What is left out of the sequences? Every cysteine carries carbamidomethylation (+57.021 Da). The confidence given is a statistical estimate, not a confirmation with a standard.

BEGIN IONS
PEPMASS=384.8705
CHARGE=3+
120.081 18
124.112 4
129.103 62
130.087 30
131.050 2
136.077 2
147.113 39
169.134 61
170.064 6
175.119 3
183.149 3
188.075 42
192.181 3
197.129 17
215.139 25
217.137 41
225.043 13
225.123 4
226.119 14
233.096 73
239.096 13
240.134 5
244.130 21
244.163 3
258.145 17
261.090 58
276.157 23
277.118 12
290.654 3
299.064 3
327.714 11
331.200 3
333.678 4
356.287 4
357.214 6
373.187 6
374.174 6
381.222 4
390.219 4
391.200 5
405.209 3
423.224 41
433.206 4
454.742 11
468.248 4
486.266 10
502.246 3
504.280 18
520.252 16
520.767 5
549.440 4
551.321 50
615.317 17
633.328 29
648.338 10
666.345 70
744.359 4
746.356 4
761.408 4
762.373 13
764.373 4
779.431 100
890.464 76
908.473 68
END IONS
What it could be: {"IMELDKFEK": 0.99}
Calculated monoisotopic mass: 1151.5896 Da
Mass error: +0.0 ppm
Explained intensity: 70%
Bonds covered: 7 of 8
Stretches of unproven order: I1-M2
Ions assigned: 779.431 y6; 890.464 y7-H2O; 233.096 internal-ME-CO; 666.345 y5; 908.473 y7; 129.103 y1-H2O; 261.090 internal-ME; 551.321 y4; 217.137 a2; 423.224 y3; 147.113 y1; 130.087 y1-NH3; 276.157 y2; 244.130 internal-DK; 120.081 Imm-F; 504.280 internal-LDKF; 258.145 y2-H2O; 277.118 internal-FE; 454.742 y7^2; 648.338 y5-H2O; 357.214 internal-LDK; 374.174 b3; 391.200 internal-DKF; 333.678 y5^2; 390.219 y6^2; 405.209 y3-H2O

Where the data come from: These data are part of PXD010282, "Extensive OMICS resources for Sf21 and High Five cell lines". The study covers Spodoptera frugiperda and Trichoplusia ni. Sample details: strain: High Five; material: cells; extract: tryptic peptides, high pH reversed-phase prefractionated; method: MaxQuant Andromeda peak list, HCD FTMS. Digest: trypsin. The software merged each recognised isotope cluster into one peak at charge 1.